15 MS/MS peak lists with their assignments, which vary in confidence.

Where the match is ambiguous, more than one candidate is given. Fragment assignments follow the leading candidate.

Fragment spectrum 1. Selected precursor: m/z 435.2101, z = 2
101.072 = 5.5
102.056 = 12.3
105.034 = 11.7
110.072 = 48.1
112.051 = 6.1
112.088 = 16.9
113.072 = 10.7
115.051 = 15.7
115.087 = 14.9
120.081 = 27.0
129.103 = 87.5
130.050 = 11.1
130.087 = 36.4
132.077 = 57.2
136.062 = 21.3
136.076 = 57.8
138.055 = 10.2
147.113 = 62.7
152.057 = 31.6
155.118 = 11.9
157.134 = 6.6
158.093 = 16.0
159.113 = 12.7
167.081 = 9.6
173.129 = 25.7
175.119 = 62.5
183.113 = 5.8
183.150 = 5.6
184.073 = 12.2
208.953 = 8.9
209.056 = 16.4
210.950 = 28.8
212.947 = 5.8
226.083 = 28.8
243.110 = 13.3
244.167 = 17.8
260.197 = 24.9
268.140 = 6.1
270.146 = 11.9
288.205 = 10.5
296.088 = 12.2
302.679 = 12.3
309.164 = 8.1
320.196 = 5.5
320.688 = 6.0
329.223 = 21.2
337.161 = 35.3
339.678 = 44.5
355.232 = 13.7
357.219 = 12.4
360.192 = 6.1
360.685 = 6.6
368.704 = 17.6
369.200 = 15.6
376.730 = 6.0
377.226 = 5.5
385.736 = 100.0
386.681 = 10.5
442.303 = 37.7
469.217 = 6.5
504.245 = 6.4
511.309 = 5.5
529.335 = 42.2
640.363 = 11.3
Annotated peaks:
129.103 y1-H2O
147.113 y1
529.335 y5-H3PO4
442.303 y4-H3PO4
130.087 y1-NH3
226.083 b2-NH3
260.197 y2
329.223 y3-H3PO4
243.110 b2
101.072 immonium Q
Peptide call: NQSLS[+79.9663]LK
Probability correct: 0.85
Alternative assignments: NQS[+79.9663]LSLK 0.10
Calculated mass: 868.4055 Da | Error: +0.1 ppm | Neutral mass: 868.406 Da

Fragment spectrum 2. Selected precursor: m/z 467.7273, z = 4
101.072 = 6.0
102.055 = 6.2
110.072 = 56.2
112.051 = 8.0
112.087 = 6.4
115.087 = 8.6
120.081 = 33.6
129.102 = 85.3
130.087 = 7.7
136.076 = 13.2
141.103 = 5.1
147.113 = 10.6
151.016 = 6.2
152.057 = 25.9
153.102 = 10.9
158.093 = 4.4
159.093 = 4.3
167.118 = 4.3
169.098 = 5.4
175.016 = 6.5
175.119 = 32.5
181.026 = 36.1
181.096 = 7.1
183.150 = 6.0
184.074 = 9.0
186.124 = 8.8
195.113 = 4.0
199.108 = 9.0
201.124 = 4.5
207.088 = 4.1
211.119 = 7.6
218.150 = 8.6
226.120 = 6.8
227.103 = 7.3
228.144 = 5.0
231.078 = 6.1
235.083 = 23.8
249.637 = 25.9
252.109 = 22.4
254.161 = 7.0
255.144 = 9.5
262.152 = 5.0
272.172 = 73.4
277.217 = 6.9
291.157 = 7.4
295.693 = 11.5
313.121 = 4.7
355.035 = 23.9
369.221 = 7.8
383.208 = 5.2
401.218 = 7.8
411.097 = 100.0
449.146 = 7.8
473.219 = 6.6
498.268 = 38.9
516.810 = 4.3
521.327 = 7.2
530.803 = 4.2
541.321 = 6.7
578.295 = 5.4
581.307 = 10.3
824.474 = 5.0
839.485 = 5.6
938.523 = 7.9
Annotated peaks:
272.172 y2
110.072 immonium H
498.268 y4
175.119 y1
249.637 y4++
235.083 b2-NH3
252.109 b2
581.307 y5-H3PO4
255.144 y2-NH3
401.218 y3
291.157 y5-H3PO4++
254.161 y2-H2O
473.219 b8-NH3++
112.087 immonium R-NH3
102.055 immonium E
101.072 immonium Q
383.208 y3-H2O
158.093 y1-NH3
Peptide call: NHNSQRPQVKT[+79.9663]PEPR
Probability correct: 0.85
Alternative assignments: another sequence or form 0.15
Calculated mass: 1866.8850 Da | Error: -2.6 ppm | Neutral mass: 1866.880 Da

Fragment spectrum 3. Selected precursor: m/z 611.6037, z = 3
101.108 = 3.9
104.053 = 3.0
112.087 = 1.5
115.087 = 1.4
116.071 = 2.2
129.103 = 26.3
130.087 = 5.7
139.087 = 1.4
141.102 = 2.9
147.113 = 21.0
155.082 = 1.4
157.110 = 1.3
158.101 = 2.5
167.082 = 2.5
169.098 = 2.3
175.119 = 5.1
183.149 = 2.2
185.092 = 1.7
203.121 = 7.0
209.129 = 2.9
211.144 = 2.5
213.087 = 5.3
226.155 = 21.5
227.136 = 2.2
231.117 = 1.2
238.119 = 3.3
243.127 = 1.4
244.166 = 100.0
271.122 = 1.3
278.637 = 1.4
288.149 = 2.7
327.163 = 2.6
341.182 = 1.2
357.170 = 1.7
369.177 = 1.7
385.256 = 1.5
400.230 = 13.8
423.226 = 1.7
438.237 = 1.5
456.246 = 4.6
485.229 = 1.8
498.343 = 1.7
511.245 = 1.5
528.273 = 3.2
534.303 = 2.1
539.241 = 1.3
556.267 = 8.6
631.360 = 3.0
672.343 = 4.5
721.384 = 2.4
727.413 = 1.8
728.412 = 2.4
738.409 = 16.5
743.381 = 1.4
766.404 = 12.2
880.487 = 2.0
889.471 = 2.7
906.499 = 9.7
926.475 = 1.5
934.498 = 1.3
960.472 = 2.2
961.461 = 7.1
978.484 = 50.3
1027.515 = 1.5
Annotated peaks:
203.121 a2
175.119 y1
104.053 immonium M
631.360 y5
728.412 y6
534.303 y4
1027.515 y9-H3PO4
926.475 y8-H3PO4
112.087 immonium R-NH3
157.110 y1-H2O
231.117 b2
Peptide call: MVSTGTMTES[+79.9663]PPPVYR
Probability correct: 0.80
Alternative assignments: another sequence or form 0.20
Neutral mass: 1831.789 Da

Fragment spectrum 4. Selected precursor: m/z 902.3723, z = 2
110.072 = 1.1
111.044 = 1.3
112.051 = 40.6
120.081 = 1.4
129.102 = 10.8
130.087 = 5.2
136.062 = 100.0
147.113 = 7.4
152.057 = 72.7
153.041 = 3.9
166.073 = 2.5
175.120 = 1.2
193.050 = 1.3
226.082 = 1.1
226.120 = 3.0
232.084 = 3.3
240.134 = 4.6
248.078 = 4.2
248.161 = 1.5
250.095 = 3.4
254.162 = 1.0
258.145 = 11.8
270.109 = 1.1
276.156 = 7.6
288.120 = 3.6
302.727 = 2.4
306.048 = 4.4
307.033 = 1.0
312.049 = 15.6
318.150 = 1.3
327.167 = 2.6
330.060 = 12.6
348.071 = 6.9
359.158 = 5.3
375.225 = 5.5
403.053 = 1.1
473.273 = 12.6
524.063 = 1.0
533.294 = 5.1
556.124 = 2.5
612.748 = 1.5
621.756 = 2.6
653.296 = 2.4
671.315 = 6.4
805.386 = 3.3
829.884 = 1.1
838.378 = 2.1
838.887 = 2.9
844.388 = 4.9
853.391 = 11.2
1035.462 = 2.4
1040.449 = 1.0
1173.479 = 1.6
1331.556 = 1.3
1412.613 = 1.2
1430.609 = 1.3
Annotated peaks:
258.145 y2-H2O
853.391 precursor-H3PO4++
129.102 y1-H2O
276.156 y2
147.113 y1
671.315 b7-H3PO4
375.225 y3
130.087 y1-NH3
533.294 y5
1035.462 y10
1173.479 b12-H3PO4
1430.609 b15-H3PO4
1331.556 b14-H3PO4
Peptide call: ASSRAT[+79.9663]DASNDDSAVEK
Probability correct: 0.35
Alternative assignments: ASS[+79.9663]RATDASNDDSAVEK 0.25; AS[+79.9663]SRATDASNDDSAVEK 0.25
Neutral mass: 1802.730 Da

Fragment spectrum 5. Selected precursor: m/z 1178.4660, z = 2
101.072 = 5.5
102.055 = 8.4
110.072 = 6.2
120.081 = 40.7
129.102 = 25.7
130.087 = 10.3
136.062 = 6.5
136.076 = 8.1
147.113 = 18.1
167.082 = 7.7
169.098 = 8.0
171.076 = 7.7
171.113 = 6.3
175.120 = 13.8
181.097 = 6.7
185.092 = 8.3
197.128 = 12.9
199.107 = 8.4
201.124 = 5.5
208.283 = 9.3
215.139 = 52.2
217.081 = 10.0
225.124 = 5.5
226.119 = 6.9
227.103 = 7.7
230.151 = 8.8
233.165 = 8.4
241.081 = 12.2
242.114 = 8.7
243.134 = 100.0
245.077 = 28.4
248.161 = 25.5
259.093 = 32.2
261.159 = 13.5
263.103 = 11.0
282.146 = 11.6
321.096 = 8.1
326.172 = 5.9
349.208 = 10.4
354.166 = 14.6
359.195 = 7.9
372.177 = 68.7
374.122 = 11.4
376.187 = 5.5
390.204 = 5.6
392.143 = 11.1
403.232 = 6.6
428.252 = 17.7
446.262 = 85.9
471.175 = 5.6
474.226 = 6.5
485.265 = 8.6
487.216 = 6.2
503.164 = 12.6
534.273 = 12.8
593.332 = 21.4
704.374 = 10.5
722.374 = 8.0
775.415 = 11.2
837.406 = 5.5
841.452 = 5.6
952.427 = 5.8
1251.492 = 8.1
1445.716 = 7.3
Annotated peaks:
243.134 b2
446.262 y4
372.177 b3
215.139 a2
120.081 immonium F
259.093 internal-EE
245.077 internal-DE
129.102 y1-H2O
248.161 y2
593.332 y5
147.113 y1
428.252 y4-H2O
354.166 b3-H2O
261.159 internal-LF
241.081 internal-EE-H2O
392.143 internal-FDE
263.103 internal-FD
349.208 y3
130.087 y1-NH3
217.081 internal-DE-CO
230.151 y2-H2O
485.265 b4
233.165 internal-LF-CO
102.055 immonium E
199.107 internal-PT
722.374 y6
181.097 internal-PT-H2O
171.113 internal-PT-CO
952.427 y8
390.204 internal-ELF
225.124 b2-H2O
837.406 y7
376.187 internal-LFD
Peptide call: LEELFDEMDS[+79.9663]DDDEFPTTK
Probability correct: 0.90
Calculated mass: 2354.9025 Da | Error: +6.3 ppm | Neutral mass: 2354.917 Da

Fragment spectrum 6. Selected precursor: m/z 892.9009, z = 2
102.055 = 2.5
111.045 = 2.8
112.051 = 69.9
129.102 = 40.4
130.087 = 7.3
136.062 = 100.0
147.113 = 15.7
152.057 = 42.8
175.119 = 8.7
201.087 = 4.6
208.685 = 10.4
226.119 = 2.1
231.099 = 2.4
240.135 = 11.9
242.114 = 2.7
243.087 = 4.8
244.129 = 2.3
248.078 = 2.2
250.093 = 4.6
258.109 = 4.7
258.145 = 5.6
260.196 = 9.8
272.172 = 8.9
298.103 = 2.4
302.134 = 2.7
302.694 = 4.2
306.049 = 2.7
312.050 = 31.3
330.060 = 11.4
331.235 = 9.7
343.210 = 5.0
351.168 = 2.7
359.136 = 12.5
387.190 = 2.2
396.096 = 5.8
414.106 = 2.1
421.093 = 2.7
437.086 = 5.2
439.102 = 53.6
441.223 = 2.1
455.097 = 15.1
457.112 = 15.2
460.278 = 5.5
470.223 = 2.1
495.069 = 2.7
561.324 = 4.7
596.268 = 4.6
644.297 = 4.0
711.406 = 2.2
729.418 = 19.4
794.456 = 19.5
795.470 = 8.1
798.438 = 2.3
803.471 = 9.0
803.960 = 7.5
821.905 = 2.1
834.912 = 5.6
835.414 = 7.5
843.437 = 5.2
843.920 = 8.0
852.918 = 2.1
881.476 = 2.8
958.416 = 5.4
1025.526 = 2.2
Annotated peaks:
129.102 y1-H2O
729.418 y7
147.113 y1
240.135 b2-H2O
260.196 y2
331.235 y3
843.920 precursor-H3PO4++
130.087 y1-NH3
258.145 b2
460.278 y4
958.416 b10-H3PO4
561.324 y5
644.297 b6
102.055 immonium E
798.438 y8-H3PO4
387.190 b3
711.406 y7-H2O
Peptide call: KEEGAEGSTS[+79.9663]PATEALK
Probability correct: 0.80
Alternative assignments: KEEGAEGST[+79.9663]SPATEALK 0.10; KEEGAEGS[+79.9663]TSPATEALK 0.05
Neutral mass: 1783.787 Da

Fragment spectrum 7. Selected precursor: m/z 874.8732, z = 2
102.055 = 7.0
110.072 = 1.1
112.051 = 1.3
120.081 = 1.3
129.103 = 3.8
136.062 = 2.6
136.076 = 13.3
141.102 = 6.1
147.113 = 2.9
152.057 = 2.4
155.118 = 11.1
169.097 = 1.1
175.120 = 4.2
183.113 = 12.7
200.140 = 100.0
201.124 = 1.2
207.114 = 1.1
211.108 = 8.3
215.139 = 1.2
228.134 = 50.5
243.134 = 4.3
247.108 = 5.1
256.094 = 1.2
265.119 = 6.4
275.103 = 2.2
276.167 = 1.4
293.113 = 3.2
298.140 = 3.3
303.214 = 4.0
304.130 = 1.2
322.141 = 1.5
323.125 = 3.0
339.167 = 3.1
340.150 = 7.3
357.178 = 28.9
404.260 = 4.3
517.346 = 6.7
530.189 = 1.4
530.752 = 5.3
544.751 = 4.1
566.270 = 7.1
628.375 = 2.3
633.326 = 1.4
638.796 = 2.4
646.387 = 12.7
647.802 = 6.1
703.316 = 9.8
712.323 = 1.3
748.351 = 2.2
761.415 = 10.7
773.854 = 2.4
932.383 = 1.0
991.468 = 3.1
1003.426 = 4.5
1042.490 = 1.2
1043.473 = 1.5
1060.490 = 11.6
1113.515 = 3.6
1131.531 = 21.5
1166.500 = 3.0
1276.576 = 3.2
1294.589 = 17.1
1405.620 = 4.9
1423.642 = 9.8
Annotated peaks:
200.140 a2
228.134 b2
357.178 b3
1131.531 y10-H3PO4
1294.589 y11-H3PO4
136.076 immonium Y
646.387 y5
1060.490 y9-H3PO4
761.415 y6
1423.642 y12-H3PO4
211.108 b2-NH3
340.150 b3-NH3
566.270 y10-H3PO4++
102.055 immonium E
517.346 y4
265.119 internal-EY-CO
647.802 y11-H3PO4++
530.752 y9-H3PO4++
404.260 y3
243.134 internal-IE
303.214 y2
129.103 y1-H2O
293.113 internal-EY
991.468 y8
339.167 b3-H2O
147.113 y1
628.375 y5-H2O
275.103 internal-EY-H2O
712.323 y12-H3PO4++
215.139 internal-LT
Peptide call: NIEYAS[+79.9663]DDDELTRK
Probability correct: 0.99
Calculated mass: 1747.7302 Da | Error: +0.9 ppm | Neutral mass: 1747.732 Da

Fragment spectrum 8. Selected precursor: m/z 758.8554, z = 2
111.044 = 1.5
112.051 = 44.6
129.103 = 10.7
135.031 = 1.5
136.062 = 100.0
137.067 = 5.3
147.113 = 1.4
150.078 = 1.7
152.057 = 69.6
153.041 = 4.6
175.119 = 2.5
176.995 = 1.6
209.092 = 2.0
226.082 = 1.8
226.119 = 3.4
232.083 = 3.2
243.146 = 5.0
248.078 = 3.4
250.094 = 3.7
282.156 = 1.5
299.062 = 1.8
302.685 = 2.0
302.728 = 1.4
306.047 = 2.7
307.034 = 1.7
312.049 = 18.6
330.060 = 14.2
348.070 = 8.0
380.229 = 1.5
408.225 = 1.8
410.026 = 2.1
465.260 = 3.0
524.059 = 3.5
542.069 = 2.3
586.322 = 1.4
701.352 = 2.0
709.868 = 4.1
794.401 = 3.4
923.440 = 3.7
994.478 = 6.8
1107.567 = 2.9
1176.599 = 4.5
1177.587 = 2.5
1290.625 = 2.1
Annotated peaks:
994.478 y10
243.146 b2
1176.599 y12-H3PO4
709.868 precursor-H3PO4++
923.440 y9
226.119 b2-NH3
794.401 y8
1107.567 y11
175.119 y1
1290.625 y13-H3PO4
Peptide call: KNS[+79.9663]IAESTATTTGR
Probability correct: 0.90
Calculated mass: 1515.6930 Da | Error: +2.1 ppm | Neutral mass: 1515.696 Da

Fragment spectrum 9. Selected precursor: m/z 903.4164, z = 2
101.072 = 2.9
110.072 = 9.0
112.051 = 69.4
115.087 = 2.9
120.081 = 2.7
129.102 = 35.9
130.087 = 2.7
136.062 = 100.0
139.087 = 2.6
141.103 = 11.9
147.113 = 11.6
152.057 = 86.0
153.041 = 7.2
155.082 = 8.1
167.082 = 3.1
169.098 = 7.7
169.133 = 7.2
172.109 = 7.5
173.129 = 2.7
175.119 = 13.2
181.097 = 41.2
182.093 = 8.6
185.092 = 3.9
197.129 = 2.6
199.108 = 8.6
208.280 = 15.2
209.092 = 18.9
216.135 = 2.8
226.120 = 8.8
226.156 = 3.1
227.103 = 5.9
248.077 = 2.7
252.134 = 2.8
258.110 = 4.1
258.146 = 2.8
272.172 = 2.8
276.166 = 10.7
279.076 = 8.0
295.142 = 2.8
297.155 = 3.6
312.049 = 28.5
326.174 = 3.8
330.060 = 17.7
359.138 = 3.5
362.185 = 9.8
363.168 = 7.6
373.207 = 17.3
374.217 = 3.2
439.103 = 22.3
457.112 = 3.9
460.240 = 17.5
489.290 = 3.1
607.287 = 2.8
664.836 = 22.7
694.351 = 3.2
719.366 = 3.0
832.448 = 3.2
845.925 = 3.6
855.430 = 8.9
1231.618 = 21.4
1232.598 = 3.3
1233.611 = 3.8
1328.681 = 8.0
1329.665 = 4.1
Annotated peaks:
129.102 y1-H2O
664.836 y13++
1231.618 y12
460.240 y4
373.207 y3
147.113 y1
182.093 b2-H2O
1328.681 y13
172.109 a2
297.155 b3
832.448 y8
101.072 a1
258.146 y2-H2O
130.087 y1-NH3
Peptide call: QAPT[+79.9663]PPSSQSATISPEK
Probability correct: 0.90
Calculated mass: 1804.8244 Da | Error: -3.4 ppm | Neutral mass: 1804.818 Da

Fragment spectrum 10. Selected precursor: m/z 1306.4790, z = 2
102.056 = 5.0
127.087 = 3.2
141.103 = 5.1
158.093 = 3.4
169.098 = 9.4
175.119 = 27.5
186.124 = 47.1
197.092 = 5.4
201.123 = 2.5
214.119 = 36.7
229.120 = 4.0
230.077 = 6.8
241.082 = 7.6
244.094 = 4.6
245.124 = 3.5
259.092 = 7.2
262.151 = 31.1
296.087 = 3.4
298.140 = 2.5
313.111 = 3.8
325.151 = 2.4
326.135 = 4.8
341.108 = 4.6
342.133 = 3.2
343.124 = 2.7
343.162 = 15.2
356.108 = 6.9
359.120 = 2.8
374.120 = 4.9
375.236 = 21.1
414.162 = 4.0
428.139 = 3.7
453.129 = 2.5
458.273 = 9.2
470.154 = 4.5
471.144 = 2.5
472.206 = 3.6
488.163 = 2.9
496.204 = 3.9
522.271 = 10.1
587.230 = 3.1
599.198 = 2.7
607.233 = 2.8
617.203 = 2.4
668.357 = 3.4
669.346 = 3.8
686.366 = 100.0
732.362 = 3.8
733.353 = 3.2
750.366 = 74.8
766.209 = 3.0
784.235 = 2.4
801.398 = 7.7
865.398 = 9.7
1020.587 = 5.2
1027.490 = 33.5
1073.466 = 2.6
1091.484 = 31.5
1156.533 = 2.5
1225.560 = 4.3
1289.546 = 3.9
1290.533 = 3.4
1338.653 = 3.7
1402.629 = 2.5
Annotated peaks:
686.366 y6-CH4SO
750.366 y6
186.124 a2
214.119 b2
1027.490 y9-CH4SO
1091.484 y9
262.151 y2
175.119 y1
375.236 y3
343.162 b3
522.271 y4
865.398 y7
458.273 y4-CH4SO
801.398 y7-CH4SO
241.082 internal-EE-H2O
259.092 internal-EE
356.108 internal-EED-H2O
230.077 internal-DN
197.092 b2-NH3
102.056 immonium E
374.120 internal-EED
326.135 b3-NH3
244.094 internal-NE
341.108 internal-EDN-H2O
229.120 internal-VE
1289.546 y11-H3PO4
732.362 y6-H2O
472.206 b4
245.124 y2-NH3
158.093 y1-NH3
342.133 internal-PED
587.230 b5
488.163 internal-EEDN
359.120 internal-EDN
201.123 internal-LS
1402.629 y12-H3PO4
1156.533 y10-CH4SO
325.151 b3-H2O
Peptide call: NVEEDNES[+79.9663]DLS[+79.9663]EPEDPMM[+15.9949]LSR
Probability correct: 0.95
Alternative assignments: NVEEDNES[+79.9663]DLS[+79.9663]EPEDPM[+15.9949]MLSR 0.05
Calculated mass: 2610.9380 Da | Error: +2.1 ppm | Neutral mass: 2610.943 Da

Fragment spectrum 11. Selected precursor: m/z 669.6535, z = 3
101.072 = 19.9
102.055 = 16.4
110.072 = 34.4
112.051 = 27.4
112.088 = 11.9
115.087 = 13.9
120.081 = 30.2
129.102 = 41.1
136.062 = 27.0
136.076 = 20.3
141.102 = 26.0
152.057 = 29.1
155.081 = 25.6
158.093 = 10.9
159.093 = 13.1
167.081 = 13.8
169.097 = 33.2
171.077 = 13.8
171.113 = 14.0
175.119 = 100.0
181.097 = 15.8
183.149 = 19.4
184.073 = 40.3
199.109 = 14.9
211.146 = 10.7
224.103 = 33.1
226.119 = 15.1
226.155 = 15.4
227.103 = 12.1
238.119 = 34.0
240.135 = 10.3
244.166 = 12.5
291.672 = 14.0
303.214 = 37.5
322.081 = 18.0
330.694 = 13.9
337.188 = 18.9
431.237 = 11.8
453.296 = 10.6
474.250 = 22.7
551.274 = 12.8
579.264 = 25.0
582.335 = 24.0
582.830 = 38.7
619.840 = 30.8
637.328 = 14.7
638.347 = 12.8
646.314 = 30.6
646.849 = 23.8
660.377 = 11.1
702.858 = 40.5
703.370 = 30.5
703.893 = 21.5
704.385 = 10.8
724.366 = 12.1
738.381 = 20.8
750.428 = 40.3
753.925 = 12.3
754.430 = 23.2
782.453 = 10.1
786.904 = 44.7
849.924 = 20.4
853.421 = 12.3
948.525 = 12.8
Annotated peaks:
175.119 y1
786.904 y15++
702.858 y13++
646.314 y12++
474.250 y8++
738.381 y14++
849.924 y17-H3PO4++
183.149 a2
337.188 b4-H3PO4
322.081 internal-PGS[+79.9663]
102.055 immonium E
330.694 y5++
112.088 immonium R-NH3
660.377 y5
158.093 y1-NH3
211.146 b2
Peptide call: IPGS[+79.9663]PALSAADATDLESRR
Probability correct: 0.90
Calculated mass: 2005.9470 Da | Error: -4.1 ppm | Neutral mass: 2005.939 Da

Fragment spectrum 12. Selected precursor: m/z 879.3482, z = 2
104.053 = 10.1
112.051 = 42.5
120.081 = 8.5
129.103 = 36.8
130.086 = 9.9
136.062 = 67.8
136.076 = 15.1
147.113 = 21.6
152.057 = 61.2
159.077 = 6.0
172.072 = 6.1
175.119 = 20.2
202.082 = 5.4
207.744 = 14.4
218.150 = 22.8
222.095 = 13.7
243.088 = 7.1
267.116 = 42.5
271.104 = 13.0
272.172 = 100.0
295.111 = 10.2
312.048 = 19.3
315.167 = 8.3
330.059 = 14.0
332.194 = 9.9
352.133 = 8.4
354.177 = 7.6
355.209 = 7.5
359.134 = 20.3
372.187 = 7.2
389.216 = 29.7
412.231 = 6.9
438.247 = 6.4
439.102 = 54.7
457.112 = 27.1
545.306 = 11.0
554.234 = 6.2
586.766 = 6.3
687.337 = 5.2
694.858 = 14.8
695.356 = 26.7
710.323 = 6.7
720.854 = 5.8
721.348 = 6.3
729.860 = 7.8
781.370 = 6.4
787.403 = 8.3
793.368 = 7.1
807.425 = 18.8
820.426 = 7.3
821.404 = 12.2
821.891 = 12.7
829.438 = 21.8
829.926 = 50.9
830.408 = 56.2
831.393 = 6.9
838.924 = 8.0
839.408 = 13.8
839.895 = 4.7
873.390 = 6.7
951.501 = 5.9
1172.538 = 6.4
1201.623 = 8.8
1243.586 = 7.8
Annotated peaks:
272.172 y2
267.116 a2
175.119 y1
136.076 immonium Y
295.111 b2
104.053 immonium M
352.133 b3
355.209 y3-H3PO4
793.368 y7-H3PO4
710.323 y6
554.234 y4
Peptide call: MYGTGTGAQT[+79.9663]GVTT[+79.9663]PR
Probability correct: 0.65
Alternative assignments: MYGT[+79.9663]GTGAQTGVTT[+79.9663]PR 0.20; MYGTGT[+79.9663]GAQTGVTT[+79.9663]PR 0.10
Neutral mass: 1756.682 Da

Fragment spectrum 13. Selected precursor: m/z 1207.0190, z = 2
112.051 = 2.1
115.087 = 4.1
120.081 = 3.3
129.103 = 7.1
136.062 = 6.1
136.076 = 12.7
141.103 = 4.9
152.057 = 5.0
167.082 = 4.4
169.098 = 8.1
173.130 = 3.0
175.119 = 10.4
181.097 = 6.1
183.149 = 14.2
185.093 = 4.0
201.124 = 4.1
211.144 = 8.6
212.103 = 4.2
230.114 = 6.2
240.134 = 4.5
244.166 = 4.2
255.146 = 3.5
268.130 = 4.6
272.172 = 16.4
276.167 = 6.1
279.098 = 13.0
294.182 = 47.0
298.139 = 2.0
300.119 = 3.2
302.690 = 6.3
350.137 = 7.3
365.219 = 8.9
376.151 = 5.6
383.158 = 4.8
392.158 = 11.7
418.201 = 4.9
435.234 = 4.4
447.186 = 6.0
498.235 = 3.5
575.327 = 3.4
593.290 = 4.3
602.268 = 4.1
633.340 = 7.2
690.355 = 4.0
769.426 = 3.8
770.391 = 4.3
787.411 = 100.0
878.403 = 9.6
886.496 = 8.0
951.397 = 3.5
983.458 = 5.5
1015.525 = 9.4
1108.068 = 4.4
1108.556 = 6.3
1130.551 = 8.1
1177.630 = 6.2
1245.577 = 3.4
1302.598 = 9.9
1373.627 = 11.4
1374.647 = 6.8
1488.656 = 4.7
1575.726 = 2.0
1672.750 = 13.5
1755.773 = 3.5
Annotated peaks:
787.411 y7
272.172 y2
183.149 internal-PL-CO
1672.750 y16
279.098 b2
136.076 immonium Y
392.158 internal-PLT[+79.9663]
1373.627 y13
175.119 y1
1302.598 y12
878.403 y17-H3PO4++
1015.525 y9
211.144 internal-PL
169.098 internal-AP
1130.551 y10
350.137 b3
633.340 y5
447.186 b4
983.458 y19-H3PO4++
141.103 internal-AP-CO
1488.656 y14
167.082 internal-PS-H2O
435.234 y3
770.391 y7-NH3
185.093 internal-PS
690.355 y6
255.146 y2-NH3
1755.773 y17-H3PO4
1245.577 y11
300.119 internal-PSD
Peptide call: YDAPLT[+79.9663]PSDAGDDEVPGPTYPR
Probability correct: 0.99
Calculated mass: 2412.0159 Da | Error: +3.1 ppm | Neutral mass: 2412.023 Da

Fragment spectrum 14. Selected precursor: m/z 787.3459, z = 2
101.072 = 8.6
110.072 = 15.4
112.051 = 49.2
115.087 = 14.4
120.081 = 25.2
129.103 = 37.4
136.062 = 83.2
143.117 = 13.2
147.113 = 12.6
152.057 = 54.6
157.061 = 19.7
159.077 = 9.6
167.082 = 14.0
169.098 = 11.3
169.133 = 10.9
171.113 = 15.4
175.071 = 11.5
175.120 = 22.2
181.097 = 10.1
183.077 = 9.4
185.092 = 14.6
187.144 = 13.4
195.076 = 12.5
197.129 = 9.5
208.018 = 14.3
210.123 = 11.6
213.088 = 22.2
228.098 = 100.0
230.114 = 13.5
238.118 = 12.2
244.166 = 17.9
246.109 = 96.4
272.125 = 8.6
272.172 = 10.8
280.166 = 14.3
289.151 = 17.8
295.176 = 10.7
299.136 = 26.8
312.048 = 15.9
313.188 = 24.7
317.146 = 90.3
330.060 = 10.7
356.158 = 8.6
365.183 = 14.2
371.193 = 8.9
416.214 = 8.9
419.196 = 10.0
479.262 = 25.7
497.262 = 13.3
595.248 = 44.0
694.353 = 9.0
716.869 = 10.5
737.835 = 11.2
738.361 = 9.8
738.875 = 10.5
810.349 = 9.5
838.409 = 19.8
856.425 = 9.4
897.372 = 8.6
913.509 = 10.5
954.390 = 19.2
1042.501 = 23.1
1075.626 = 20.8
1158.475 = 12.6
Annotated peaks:
228.098 b3-H2O
246.109 b3
317.146 b4
595.248 y5
129.103 y1-H2O
299.136 b4-H2O
120.081 immonium F
313.188 y3-H3PO4
157.061 b2-H2O
954.390 y10
244.166 y2
289.151 a4
171.113 internal-AV
185.092 internal-PS
167.082 internal-PS-H2O
230.114 internal-SAA
143.117 internal-AV-CO
1158.475 y12
147.113 y1
175.071 b2
169.098 internal-AP
738.361 precursor-H3PO4++
159.077 internal-SA
856.425 y10-H3PO4
416.214 b5
897.372 y9
Peptide call: SSAAVGFGSGSAPSS[+79.9663]PK
Probability correct: 0.95
Alternative assignments: SSAAVGFGSGSAPS[+79.9663]SPK 0.05
Calculated mass: 1572.6821 Da | Error: -3.1 ppm | Neutral mass: 1572.677 Da

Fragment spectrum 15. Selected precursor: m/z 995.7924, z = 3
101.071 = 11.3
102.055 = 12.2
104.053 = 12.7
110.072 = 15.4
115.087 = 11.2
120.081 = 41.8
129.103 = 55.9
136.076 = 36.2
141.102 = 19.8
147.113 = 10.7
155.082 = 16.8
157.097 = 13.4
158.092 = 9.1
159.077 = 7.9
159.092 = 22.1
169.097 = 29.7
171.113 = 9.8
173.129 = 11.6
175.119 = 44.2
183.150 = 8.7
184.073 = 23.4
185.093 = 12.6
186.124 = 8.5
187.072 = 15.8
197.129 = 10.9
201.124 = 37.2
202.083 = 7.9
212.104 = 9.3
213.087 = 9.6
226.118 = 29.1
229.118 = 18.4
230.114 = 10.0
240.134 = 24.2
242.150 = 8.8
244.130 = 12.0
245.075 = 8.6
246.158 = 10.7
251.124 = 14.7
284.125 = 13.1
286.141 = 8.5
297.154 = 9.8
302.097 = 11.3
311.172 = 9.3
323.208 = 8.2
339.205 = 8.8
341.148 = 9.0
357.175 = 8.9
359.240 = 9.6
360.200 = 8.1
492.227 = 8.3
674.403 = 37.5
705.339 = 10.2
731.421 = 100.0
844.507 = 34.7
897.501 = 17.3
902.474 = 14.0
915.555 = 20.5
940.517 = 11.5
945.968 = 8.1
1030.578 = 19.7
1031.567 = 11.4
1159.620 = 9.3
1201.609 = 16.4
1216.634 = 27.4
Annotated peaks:
731.421 y7
129.103 a2
175.119 y1
120.081 immonium F
674.403 y6
201.124 internal-SI
844.507 y8
169.097 internal-PA
226.118 b3-H2O
1216.634 y12
915.555 y9
141.102 internal-PA-CO
1030.578 y10
229.118 internal-DL
155.082 internal-GP
187.072 internal-GE
157.097 b2
104.053 immonium M
102.055 immonium E
244.130 b3
173.129 internal-SI-CO
302.097 internal-GED
246.158 y2
171.113 internal-IG
359.240 y3
1159.620 y11
158.092 y1-NH3
357.175 internal-NLE
242.150 internal-ALG
339.205 b4-H2O
286.141 internal-IGD
159.077 internal-GE-CO
Peptide call: GVSIGDRS[+79.9663]SMDNLEDLGEDALGPAFLAR
Probability correct: 0.45
Alternative assignments: GVSIGDRSS[+79.9663]MDNLEDLGEDALGPAFLAR 0.40; GVS[+79.9663]IGDRSSMDNLEDLGEDALGPAFLAR 0.05
Neutral mass: 2984.355 Da

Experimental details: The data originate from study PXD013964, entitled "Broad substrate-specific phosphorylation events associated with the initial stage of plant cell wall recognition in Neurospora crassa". Organism of origin: Neurospora crassa. The proteins were cleaved with trypsin. Instrument = Q Exactive.